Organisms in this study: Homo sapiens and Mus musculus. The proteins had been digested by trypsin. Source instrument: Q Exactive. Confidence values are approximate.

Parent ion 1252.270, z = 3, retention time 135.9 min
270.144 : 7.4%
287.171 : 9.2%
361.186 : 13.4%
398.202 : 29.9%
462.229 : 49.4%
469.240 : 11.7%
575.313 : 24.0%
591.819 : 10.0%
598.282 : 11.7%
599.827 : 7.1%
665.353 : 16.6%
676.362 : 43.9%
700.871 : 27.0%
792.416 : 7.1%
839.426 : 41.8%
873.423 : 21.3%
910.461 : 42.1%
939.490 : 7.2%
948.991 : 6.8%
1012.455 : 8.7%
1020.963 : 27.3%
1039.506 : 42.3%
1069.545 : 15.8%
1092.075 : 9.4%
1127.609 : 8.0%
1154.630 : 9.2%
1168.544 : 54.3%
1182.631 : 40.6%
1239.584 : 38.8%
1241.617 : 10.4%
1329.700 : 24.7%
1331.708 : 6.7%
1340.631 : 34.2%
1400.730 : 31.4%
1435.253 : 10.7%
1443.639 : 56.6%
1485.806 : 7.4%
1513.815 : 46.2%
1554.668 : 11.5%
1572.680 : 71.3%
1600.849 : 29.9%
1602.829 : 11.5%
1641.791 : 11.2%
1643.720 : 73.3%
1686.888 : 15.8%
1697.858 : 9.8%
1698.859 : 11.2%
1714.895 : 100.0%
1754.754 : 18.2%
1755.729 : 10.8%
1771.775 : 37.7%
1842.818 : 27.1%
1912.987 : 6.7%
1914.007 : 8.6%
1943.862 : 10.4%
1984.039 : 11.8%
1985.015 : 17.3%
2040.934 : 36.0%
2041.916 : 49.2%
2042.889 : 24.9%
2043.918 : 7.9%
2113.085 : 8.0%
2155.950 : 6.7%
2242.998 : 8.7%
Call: AMASINERPVIFALSNPTAQAECTAEEAYTLTEGR
Confidence: high, 99%
PTMs: none | Calculated mass: 3753.7978 Da | Matched intensity: 83% | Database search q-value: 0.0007 | Protein match: NAD-dependent malic enzyme, mitochondrial (ME2, P23368) | Position in protein: 406-440 | Observed mass: 3753.788 Da | Residues the ladder does not order: A1-R8, P9-V10, E33-R35
Interpreted peaks:
mz,ion
270.144,internal PTA
361.186,y(3)
398.202,internal PTAQ
462.229,y(4)
469.240,internal PTAQA
575.313,y(5)
591.819,b(11)++
598.282,internal PTAQAE
665.353,b(12)++
676.362,y(6)
700.871,b(13)++
792.416,b(15)-NH3++
839.426,y(7)
873.423,b(8)
910.461,y(8)
1012.455,y(19)-NH3++
1020.963,y(19)++
1039.506,y(9)
1069.545,b(10)
1092.075,b(21)++
1154.630,a(11)
1168.544,y(10)
1182.631,b(11)
1239.584,y(11)
1329.700,b(12)
1340.631,y(12)
1400.730,b(13)
1443.639,y(13)
1513.815,b(14)
1554.668,y(14)-H2O
1572.680,y(14)
1600.849,b(15)
1643.720,y(15)
1686.888,a(16)
1714.895,b(16)
1754.754,y(16)-NH3
1771.775,y(16)
1842.818,y(17)
1912.987,b(18)
1914.007,b(18) isotope
1943.862,y(18)
1984.039,b(19)
2040.934,y(19)